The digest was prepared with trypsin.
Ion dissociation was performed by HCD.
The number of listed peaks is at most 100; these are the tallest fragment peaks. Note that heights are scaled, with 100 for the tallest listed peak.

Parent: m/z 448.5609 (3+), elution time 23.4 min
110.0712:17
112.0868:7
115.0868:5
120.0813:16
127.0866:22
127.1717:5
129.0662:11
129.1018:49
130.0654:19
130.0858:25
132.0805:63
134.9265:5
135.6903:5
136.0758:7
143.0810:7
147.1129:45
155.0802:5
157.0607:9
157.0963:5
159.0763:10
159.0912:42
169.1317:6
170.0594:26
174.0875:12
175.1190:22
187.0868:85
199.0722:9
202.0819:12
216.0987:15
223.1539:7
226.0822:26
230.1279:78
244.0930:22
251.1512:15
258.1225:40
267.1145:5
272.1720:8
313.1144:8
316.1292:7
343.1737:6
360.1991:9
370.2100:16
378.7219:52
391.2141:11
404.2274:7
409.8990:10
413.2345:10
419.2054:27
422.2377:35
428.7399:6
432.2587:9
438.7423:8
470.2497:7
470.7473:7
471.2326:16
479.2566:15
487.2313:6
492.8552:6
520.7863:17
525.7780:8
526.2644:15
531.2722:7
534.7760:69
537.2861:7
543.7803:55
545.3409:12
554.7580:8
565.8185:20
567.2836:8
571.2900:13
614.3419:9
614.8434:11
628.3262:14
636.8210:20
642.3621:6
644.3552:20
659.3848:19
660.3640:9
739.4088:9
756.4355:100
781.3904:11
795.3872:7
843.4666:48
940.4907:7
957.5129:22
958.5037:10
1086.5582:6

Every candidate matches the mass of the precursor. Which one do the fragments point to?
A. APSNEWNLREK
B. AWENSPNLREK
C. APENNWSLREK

B.

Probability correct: 99%
Annotated peaks:
y6	756.4355
a2	230.1279
y9-18^2	534.7760
y9^2	543.7803
y6^2	378.7219
y1-18	129.1018
y7	843.4666
y1	147.1129
Imm-W	159.0912
b2	258.1225
y7^2	422.2377
internal EN-18	226.0822
y1-17	130.0858
y8	957.5129
internal EN	244.0930
y10^2	636.8210
y5	659.3848
y6-17^2	370.2100
internal EN-28	216.0987
y8^2	479.2566
internal NS	202.0819
y4	545.3409
internal NS-28	174.0875
y7-18^2	413.2345
y6-17	739.4088
y3	432.2587
internal WE	316.1292
Imm-R-17	112.0868
y8-17^2	470.7473
y8-17	940.4907
y8-18^2	470.2497
y5-17	642.3621
y9	1086.5582